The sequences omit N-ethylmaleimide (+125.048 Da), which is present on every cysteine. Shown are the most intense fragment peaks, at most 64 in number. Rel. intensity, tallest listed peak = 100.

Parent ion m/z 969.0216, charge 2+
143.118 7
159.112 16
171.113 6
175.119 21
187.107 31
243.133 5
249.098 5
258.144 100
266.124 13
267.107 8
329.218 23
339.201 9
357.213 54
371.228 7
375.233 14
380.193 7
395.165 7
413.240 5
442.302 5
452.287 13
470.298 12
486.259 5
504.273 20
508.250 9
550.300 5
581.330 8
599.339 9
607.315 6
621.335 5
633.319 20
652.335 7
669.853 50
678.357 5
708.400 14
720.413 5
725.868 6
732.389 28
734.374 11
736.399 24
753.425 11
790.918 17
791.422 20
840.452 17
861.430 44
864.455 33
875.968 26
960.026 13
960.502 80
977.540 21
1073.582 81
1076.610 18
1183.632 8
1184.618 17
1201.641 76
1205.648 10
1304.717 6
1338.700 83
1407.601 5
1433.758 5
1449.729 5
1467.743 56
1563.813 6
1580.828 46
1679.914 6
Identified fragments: b3 at 258.144; y11 at 1338.700; y9 at 1073.582; y8 at 960.502; y10 at 1201.641; y12 at 1467.743; b4 at 357.213; y11^2 at 669.853; y13 at 1580.828; y7 at 861.430; b8 at 864.455; b2 at 187.107; y6 at 732.389; y15^2 at 875.968; b7 at 736.399; a4 at 329.218; b9 at 977.540; y1 at 175.119; y5 at 633.319; y4 at 504.273; y13^2 13C at 791.422; b10 at 1076.610; y13^2 at 790.918; y14^2 at 840.452; y10-NH3 at 1184.618; a2 at 159.112; y3 at 375.233; a7 at 708.400; b5-H2O at 452.287; int HQ at 266.124; b5 at 470.298; y12^2 at 734.374; b11 at 1205.648; int LEHQ at 508.250; b4-H2O at 339.201; b6 at 599.339; y10-H2O at 1183.632; int EH at 267.107; b6-H2O at 581.330; int VA-CO at 143.118; int EHQ at 395.165; int LEH at 380.193; b12 at 1304.717; y12-NH3^2 at 725.868; int VA at 171.113; y13-NH3 at 1563.813; a5 at 442.302; int AVLE at 413.240; b13 at 1433.758; y12-H2O at 1449.729; int EH-H2O at 249.098; int LE at 243.133
Best hit: SVAVLEHQLVEVEETVR - 99%
Mods: none
Precursor mass error: +1.1 ppm
Intensity explained: 94%
Bonds covered: 14 of 16
Protein match: Tripartite motif-containing protein 72 (Trim72, A0JPQ4)
Protein's organism: Rattus norvegicus
Order not fixed by the main ion series: S1-V2, T15-V16

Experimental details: The specimen is from Rattus norvegicus. Proteolysis: trypsin. Mass spectrometer: Q Exactive HF.